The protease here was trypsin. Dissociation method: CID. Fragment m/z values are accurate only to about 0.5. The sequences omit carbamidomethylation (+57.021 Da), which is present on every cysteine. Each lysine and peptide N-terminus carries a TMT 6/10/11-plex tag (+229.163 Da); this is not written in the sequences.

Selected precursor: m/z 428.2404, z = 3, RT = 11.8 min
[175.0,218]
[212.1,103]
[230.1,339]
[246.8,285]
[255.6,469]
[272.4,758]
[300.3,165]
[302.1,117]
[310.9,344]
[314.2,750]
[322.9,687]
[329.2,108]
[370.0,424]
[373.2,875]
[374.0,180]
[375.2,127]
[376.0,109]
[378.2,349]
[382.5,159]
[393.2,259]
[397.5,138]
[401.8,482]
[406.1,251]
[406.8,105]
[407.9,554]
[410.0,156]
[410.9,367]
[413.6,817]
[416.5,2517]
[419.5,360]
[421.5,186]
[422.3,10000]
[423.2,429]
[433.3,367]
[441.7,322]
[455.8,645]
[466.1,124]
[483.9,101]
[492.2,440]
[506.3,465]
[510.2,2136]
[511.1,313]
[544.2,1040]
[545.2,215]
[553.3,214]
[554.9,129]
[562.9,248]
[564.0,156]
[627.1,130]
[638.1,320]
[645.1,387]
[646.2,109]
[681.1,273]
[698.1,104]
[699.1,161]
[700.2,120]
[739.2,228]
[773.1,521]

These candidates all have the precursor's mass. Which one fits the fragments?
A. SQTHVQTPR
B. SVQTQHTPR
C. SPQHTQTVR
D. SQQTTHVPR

B = SVQTQHTPR. The counts of b and y ions that match are 9 for A, 16 for B, 4 for C and 6 for D.

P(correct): 99%
Annotation:
y1 175.0
y4++ 255.6
y3 373.2
y3 isotope 374.0
p-H2O+++ 422.3
b6++ 455.8
b7++ 506.3
y4 510.2
y4 isotope 511.1
b3 544.2
b3 isotope 545.2
y6 739.2